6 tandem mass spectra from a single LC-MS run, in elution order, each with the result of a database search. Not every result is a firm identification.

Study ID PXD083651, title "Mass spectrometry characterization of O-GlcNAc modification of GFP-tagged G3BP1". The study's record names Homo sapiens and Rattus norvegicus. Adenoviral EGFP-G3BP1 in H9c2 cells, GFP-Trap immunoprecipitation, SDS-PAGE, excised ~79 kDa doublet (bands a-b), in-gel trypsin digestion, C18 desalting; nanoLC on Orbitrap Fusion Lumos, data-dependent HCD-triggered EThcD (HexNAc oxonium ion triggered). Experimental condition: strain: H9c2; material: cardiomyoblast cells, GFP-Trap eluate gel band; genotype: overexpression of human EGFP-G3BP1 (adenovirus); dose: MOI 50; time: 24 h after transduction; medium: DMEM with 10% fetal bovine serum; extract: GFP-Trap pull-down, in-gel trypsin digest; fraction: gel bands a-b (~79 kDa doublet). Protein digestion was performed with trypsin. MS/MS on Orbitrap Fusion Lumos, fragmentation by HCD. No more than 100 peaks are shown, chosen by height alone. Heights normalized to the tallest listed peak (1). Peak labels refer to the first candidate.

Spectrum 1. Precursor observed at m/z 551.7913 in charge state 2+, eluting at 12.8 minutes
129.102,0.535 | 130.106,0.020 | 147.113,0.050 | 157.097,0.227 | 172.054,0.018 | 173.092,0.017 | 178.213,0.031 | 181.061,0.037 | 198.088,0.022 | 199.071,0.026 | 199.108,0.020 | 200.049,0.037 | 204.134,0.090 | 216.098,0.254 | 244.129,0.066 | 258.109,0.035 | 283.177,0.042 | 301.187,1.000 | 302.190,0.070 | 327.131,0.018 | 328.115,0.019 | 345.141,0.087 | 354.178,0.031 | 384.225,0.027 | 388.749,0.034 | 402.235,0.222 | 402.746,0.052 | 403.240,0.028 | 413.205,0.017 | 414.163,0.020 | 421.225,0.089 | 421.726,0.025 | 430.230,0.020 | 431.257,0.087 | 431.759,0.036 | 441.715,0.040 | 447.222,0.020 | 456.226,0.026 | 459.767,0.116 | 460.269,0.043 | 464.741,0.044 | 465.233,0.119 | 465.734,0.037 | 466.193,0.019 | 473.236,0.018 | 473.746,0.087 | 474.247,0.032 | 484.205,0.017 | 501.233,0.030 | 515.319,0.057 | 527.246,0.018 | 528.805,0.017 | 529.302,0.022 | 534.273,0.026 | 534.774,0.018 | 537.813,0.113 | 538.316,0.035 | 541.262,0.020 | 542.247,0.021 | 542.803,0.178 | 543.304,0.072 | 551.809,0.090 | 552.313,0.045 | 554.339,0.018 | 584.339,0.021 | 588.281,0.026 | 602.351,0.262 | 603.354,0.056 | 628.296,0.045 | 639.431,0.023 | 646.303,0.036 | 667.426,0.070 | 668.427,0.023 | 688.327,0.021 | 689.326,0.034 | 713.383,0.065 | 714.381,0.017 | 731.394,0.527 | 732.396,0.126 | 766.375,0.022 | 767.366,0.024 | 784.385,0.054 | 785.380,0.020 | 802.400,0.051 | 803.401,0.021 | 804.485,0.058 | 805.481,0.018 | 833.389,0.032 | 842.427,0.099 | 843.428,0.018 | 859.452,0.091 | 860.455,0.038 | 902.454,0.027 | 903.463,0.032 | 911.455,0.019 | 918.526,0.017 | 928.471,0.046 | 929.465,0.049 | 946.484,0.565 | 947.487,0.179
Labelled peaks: 129.102 -> a2; 130.106 -> a2 iso1; 147.113 -> y1; 157.097 -> b2; 198.088 -> int SQ-H2O; 199.108 -> int TP; 204.134 -> y2; 216.098 -> int SQ; 244.129 -> b3; 258.109 -> int QE; 283.177 -> y3-H2O; 301.187 -> y3; 302.190 -> y3 iso1; 327.131 -> int SQE-H2O; 345.141 -> int SQE; 354.178 -> b4-H2O; 384.225 -> y4-H2O; 402.235 -> y4; 403.240 -> y4 iso1; 421.225 -> y8-H2O++; 421.726 -> y8-H2O++ iso1; 430.230 -> y8++; 464.741 -> y9-H2O++; 465.233 -> y9-NH3++; 465.734 -> y9-NH3++ iso1; 473.236 -> a5; 473.746 -> y9++; 474.247 -> y9++ iso1; 484.205 -> b5-NH3; 501.233 -> b5; 515.319 -> y5; 584.339 -> y6-H2O; 602.351 -> y6; 603.354 -> y6 iso1; 713.383 -> y7-H2O; 714.381 -> y7-H2O iso1; 731.394 -> y7; 732.396 -> y7 iso1; 784.385 -> b8-H2O; 802.400 -> b8; 803.401 -> b8 iso1; 842.427 -> y8-NH3; 843.428 -> y8-NH3 iso1; 859.452 -> y8; 860.455 -> y8 iso1; 928.471 -> y9-H2O; 929.465 -> y9-NH3; 946.484 -> y9; 947.487 -> y9 iso1
Putative IDs:
1) GVSQESLTPGK (0.99)
Chemical formula: C46H79N13O18 | Monoisotopic mass: 1101.5666 Da | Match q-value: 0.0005

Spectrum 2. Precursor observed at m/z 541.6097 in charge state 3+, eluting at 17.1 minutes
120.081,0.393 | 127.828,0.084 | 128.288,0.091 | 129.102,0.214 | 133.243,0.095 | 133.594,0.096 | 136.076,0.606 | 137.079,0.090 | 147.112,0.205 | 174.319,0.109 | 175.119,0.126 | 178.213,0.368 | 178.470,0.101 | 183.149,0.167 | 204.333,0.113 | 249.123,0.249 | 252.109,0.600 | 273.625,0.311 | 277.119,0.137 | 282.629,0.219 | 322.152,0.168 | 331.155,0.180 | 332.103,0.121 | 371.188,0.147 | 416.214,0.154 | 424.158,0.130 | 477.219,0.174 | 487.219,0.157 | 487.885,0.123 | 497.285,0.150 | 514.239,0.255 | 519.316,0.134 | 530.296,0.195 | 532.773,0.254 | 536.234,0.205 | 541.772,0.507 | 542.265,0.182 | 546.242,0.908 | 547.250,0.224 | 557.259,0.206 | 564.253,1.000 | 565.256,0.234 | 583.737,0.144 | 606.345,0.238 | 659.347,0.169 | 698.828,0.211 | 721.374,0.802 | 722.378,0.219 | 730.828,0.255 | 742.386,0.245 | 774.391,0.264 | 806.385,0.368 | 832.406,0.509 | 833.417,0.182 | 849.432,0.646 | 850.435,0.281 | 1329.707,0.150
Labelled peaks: 129.102 -> y1-H2O; 147.112 -> y1; 252.109 -> b2; 273.625 -> b5-H2O++; 282.629 -> b5++; 322.152 -> b6-H2O++; 331.155 -> b6++; 416.214 -> y8-H2O++; 477.219 -> b4; 519.316 -> y5; 530.296 -> y10++; 546.242 -> b5-H2O; 547.250 -> b5-H2O iso1; 564.253 -> b5; 565.256 -> b5 iso1; 606.345 -> y6; 721.374 -> y7; 722.378 -> y7 iso1; 774.391 -> b7; 832.406 -> y8-NH3; 833.417 -> y8-NH3 iso1; 849.432 -> y8; 850.435 -> y8 iso1
Putative IDs:
1) HNPQSPLQDSSATLK (0.99)
Chemical formula: C68H111N21O25 | Monoisotopic mass: 1621.8060 Da | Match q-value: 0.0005

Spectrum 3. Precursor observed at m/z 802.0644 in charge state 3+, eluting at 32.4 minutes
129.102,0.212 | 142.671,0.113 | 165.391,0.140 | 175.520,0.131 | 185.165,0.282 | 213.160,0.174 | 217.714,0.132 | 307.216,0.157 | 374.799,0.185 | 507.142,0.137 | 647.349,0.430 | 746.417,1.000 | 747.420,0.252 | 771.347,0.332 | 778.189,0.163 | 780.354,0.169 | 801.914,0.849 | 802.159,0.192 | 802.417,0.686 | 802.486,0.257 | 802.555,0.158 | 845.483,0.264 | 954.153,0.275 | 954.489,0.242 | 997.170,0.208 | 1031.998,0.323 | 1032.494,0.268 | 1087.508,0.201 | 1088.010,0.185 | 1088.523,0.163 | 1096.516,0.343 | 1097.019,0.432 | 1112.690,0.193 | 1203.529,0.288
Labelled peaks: 185.165 -> a2; 213.160 -> b2; 647.349 -> y6; 746.417 -> y7; 747.420 -> y7 iso1; 771.347 -> b15-H2O++; 780.354 -> b15++; 845.483 -> y8; 1031.998 -> y20++; 1032.494 -> y20++ iso1; 1087.508 -> y21-H2O++; 1088.010 -> y21-H2O++ iso1; 1096.516 -> y21++; 1097.019 -> y21++ iso1; 1203.529 -> b11
Putative IDs:
1) LVEGEEGRMDSPSATVVSAVQSR (0.90)
Chemical formula: C98H166N30O38S | Monoisotopic mass: 2403.1700 Da | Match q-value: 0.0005

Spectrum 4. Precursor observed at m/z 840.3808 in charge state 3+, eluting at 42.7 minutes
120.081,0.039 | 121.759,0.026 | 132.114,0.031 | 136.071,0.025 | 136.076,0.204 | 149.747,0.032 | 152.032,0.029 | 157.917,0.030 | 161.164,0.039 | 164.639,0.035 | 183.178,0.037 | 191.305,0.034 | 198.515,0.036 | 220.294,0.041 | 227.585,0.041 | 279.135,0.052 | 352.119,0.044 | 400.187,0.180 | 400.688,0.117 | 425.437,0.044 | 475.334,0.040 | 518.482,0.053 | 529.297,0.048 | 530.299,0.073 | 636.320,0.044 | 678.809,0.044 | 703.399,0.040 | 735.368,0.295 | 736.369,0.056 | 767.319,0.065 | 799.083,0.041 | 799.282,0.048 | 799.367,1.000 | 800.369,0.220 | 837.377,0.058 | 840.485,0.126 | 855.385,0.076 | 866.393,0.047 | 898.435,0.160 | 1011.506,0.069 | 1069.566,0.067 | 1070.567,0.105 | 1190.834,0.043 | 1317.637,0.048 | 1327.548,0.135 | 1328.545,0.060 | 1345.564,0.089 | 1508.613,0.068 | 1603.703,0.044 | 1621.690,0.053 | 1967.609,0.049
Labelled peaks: 136.076 -> immonium Y; 400.187 -> y7++; 400.688 -> y7++ iso1; 735.368 -> y7-CH4SO; 736.369 -> y7-CH4SO iso1; 799.367 -> y7; 800.369 -> y7 iso1; 837.377 -> b8-H2O; 855.385 -> b8; 898.435 -> y8; 1011.506 -> y9; 1327.548 -> b14-H2O; 1328.545 -> b14-H2O iso1; 1345.564 -> b14; 1508.613 -> b15; 1603.703 -> b16-H2O; 1621.690 -> b16
Putative IDs:
1) SYGGYEVVGGSSDSYLVPGM(ox)TYSK (0.60)

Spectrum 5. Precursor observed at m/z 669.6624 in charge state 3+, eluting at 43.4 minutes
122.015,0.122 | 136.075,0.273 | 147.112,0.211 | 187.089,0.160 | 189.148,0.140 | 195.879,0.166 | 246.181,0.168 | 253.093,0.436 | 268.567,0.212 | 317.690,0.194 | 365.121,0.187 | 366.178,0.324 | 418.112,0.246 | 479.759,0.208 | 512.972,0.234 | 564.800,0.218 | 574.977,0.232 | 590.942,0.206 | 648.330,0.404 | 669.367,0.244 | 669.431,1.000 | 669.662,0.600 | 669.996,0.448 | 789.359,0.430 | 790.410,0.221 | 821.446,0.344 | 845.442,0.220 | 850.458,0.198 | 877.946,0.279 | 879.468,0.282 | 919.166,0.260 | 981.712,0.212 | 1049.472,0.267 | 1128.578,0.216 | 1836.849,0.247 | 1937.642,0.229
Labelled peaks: 136.075 -> immonium Y; 147.112 -> y1; 246.181 -> y2; 253.093 -> b2; 366.178 -> b3; 479.759 -> y8++; 648.330 -> precursor-CH4SO+++; 669.662 -> precursor+++; 669.996 -> precursor+++ iso1; 789.359 -> b6; 821.446 -> y7; 877.946 -> y14++; 1049.472 -> b8
Putative IDs:
1) DHLM(ox)LYPYHLSDIM(ox)VK (0.90)
Chemical formula: C91H139N21O26S2 | Monoisotopic mass: 2005.9642 Da | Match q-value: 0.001

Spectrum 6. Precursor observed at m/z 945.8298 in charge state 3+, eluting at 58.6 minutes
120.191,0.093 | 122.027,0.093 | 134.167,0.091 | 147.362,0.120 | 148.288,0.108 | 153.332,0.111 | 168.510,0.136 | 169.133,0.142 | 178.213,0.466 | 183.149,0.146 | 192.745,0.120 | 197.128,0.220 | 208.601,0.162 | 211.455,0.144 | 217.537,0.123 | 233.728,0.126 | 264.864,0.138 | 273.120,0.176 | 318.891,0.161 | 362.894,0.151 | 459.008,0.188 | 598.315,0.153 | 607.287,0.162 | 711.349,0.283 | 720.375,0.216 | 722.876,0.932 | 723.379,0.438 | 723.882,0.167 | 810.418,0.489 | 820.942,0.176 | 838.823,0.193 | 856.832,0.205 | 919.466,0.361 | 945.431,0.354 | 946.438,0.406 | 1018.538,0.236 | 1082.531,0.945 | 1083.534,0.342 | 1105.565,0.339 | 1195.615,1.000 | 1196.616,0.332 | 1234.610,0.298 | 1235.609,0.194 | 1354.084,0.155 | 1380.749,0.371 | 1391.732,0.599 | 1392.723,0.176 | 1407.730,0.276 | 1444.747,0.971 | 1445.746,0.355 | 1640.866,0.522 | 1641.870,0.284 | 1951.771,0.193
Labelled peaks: 197.128 -> b2-CH4SO; 273.120 -> int SGQ; 598.315 -> b11++; 607.287 -> y5; 711.349 -> b6; 720.375 -> y6; 722.876 -> y13++; 723.379 -> y13++ iso1; 723.882 -> y13++ iso2; 810.418 -> b7; 820.942 -> y15++; 919.466 -> y8; 1018.538 -> y9; 1082.531 -> b10; 1083.534 -> b10 iso1; 1105.565 -> y10; 1195.615 -> b11; 1196.616 -> b11 iso1; 1234.610 -> y11; 1235.609 -> y11 iso1; 1380.749 -> y13-CH4SO; 1391.732 -> b13; 1444.747 -> y13; 1445.746 -> y13 iso1; 1640.866 -> y15; 1641.870 -> y15 iso1
Putative IDs:
1) M(ox)LHEALVSGQIPVPLESVQALDVAM(ox)R (0.90)
Chemical formula: C123H207N33O39S2 | Monoisotopic mass: 2834.4670 Da | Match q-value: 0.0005